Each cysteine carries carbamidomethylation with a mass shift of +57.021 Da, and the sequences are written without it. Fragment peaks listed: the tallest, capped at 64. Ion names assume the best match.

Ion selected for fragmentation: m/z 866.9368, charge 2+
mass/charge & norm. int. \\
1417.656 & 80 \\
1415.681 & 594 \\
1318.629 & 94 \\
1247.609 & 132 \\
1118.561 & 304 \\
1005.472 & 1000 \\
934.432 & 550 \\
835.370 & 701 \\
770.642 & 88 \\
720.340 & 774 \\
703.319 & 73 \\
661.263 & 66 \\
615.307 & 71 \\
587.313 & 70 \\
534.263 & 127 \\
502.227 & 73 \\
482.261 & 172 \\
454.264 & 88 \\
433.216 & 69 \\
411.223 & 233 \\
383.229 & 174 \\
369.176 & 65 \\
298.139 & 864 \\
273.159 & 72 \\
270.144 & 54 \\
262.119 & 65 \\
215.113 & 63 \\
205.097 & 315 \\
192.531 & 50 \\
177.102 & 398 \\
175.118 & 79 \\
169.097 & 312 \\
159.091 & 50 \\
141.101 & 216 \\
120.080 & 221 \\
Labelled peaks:
mz,ion
120.08,F immonium
141.10,internal-PA-28
159.09,W immonium
169.10,internal-PA
175.12,y1
177.10,a2
205.10,b2
215.11,y2-17
298.14,internal-PAE
411.22,internal-LPAE
433.22,y4
482.26,internal-PAEIA
502.23,internal-VDWT
534.26,y5
587.31,a6
615.31,b6
703.32,y6-17
720.34,y6
835.37,y7
934.43,y8
1005.47,y9
1118.56,y10
1247.61,y11
1318.63,y12
1415.68,y13
Possible identities: {"GFLPAEIAVDWTSNGR": 0.99}
Matched intensity: 90% | Backbone bonds with an ion: 12 of 15 | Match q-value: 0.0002 | Specificity: one end was not made by the enzyme

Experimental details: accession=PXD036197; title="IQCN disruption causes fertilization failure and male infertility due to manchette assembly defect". Biological source: Mus musculus. Sample details: strain: C57BL/6J; material: testis; time: 8 weeks of age; extract: calmodulin immunoprecipitation eluate. Proteolytic enzyme: trypsin. The instrument in this experiment was Q Exactive HF. Note that fragments of known charge are reported as if singly charged.